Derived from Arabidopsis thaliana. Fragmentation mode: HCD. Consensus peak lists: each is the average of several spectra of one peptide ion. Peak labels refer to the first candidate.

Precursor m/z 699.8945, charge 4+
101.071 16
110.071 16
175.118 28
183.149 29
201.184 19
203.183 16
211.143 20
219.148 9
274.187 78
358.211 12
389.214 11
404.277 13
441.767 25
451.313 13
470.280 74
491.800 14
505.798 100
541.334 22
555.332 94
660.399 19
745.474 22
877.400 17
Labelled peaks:
505.798 b7++
555.332 b8++
274.187 y2+
470.280 b6++
183.149 int(PI-CO)
175.118 y1+
441.767 b5++
745.474 b4+
211.143 int(PI)
660.399 b10++
877.400 y8+
110.071 immonium H
101.071 immonium Q
404.277 b1+
358.211 int(PIF)
389.214 y3+
Assignment: (+304.21)-VVIEHGAVPIFVQLLASQSDDVR
Probability: 0.99
Mods: an iTRAQ 8-plex tag on the N-terminus; Chemical formula: C119[13C]7H206N33[15N]O37; Calculated mass: 2795.5488 Da; Species: Arabidopsis thaliana; Order not fixed by the main ion series: V2-E4, P9-I10, F11-L15, A16-D20